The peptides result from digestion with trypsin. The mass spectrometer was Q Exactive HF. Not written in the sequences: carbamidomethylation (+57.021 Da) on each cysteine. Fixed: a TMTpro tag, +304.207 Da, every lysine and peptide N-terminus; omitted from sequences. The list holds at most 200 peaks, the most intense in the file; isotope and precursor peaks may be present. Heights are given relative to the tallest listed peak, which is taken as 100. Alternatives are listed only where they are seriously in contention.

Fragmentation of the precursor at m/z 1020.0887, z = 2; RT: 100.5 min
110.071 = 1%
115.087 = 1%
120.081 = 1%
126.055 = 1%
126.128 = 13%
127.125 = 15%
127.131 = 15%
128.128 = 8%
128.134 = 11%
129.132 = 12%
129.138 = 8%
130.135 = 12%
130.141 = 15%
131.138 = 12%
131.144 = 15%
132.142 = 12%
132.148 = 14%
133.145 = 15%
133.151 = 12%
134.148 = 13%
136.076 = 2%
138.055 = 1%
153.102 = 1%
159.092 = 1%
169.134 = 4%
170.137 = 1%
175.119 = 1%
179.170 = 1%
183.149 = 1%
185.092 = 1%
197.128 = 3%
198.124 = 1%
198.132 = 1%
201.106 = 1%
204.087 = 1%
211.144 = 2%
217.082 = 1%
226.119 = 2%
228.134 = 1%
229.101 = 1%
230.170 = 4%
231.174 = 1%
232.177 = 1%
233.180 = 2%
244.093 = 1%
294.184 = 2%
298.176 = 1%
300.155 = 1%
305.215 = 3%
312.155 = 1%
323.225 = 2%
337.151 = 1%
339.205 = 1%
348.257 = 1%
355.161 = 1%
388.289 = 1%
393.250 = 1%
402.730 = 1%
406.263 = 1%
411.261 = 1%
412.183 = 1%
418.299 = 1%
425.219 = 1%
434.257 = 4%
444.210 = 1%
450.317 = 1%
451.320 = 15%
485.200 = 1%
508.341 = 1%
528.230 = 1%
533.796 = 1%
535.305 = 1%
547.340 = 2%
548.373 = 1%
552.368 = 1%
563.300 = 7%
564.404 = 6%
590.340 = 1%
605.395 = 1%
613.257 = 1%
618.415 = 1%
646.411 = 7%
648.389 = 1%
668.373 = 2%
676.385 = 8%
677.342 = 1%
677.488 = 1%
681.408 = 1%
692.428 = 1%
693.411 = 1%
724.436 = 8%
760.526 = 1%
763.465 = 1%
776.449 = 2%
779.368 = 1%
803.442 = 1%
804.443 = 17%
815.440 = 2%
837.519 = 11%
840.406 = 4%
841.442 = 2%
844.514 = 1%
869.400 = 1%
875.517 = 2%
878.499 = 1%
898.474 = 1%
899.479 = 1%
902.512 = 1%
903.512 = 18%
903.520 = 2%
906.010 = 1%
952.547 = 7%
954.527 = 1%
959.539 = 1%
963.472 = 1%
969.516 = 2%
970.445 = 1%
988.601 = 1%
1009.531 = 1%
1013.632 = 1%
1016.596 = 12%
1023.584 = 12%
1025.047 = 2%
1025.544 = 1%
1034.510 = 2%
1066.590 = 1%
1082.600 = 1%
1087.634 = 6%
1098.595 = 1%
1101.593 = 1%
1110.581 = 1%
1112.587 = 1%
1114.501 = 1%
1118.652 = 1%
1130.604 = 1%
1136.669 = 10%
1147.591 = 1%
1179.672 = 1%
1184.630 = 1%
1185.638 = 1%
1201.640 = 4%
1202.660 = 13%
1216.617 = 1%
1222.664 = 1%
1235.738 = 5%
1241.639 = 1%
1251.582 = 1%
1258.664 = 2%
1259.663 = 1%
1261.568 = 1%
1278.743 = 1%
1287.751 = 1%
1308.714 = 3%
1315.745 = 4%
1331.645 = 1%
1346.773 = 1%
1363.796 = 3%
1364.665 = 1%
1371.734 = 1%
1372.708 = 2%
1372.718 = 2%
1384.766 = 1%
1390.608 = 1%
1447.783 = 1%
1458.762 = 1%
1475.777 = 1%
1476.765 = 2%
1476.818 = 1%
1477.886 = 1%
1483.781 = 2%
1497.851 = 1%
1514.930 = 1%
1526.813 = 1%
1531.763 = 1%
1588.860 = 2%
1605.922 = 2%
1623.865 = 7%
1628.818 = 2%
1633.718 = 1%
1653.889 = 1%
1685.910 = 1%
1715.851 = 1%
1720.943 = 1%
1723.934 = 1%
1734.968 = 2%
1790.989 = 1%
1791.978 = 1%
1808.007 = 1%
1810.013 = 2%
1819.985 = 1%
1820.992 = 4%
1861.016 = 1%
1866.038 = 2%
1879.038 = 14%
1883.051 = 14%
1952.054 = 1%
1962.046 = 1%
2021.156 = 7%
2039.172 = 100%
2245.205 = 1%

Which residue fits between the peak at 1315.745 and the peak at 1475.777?
Here the gap is 160.032, a match for cysteine (C) with carbamidomethylation with its residue mass of 160.031.

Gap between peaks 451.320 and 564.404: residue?
It works out to 113.084, which fits leucine or isoleucine (L/I) (residue mass 113.084).

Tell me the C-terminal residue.
K, lysine.

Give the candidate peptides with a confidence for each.
#1 EELQVIADLCIK 0.99

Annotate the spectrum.
2039.172 is parent | 903.512 is b5 | 804.443 is b4 | 127.131 is reporter ion | 127.125 is reporter ion | 130.141 is reporter ion | 451.320 is y1 | 131.144 is reporter ion | 133.145 is reporter ion | 132.148 is reporter ion | 126.128 is reporter ion | 134.148 is reporter ion | 1202.660 is b8 | 133.151 is reporter ion | 131.138 is reporter ion | 1023.584 is y6 | 1016.596 is b6 | 132.142 is reporter ion | 129.132 is reporter ion | 130.135 is reporter ion | 128.134 is reporter ion | 837.519 is y4 | 1136.669 is y7 | 129.138 is reporter ion | 128.128 is reporter ion | 676.385 is b3 | 724.436 is y3 | 563.300 is b2 | 952.547 is y5 | 1087.634 is b7 | 564.404 is y2 | 1235.738 is y8 | 434.257 is b1 | 1315.745 is b9 | 305.215 is cleaved tag | 1363.796 is y9 | 1588.860 is b11 | 776.449 is a4 | 875.517 is a5 | 1605.922 is y11 | 1346.773 is y9-NH3 | 1475.777 is b10 | 1447.783 is a10 | 648.389 is a3 | 535.305 is a2 | 988.601 is a6 | 406.263 is a1 | 228.134 is internal QV | 1458.762 is b10-NH3 | 1287.751 is a9 | 300.155 is internal IAD | 1118.652 is y7-H2O

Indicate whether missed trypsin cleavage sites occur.
Missed cleavages: none.